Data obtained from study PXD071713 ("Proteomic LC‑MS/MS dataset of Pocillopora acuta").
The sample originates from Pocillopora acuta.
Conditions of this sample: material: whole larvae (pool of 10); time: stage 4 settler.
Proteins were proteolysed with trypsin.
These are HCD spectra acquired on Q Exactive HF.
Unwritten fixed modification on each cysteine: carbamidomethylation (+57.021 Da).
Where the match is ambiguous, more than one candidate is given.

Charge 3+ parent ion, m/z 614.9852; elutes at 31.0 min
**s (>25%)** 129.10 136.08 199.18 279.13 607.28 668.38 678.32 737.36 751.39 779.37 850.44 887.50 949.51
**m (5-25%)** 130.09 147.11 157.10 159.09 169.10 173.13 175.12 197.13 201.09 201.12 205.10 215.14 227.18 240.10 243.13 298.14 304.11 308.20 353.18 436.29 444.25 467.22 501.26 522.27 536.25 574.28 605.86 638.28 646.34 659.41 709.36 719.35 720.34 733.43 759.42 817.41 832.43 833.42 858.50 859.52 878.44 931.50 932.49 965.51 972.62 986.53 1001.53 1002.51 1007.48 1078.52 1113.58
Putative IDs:
- TMKPPIPAEVTAATMER	0.99
PTMs: none
Molecular formula: C79H135N21O25S2
Theoretical neutral mass: 1841.9379 Da
Matched intensity: 25%
Bond coverage: 9 of 16
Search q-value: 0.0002
Residues whose order the peaks leave open: T1-I6, T14-E16
What each peak is: y7 = 779.37, y6 = 678.32, y5 = 607.28, b6 = 668.38, y8 = 878.44, PAE internal = 298.14, b9 = 965.51, y1 = 175.12, y4 = 536.25, a2 = 205.10, y9 = 1007.48, PPI internal = 308.20, y10 = 1078.52, KPPI internal = 436.29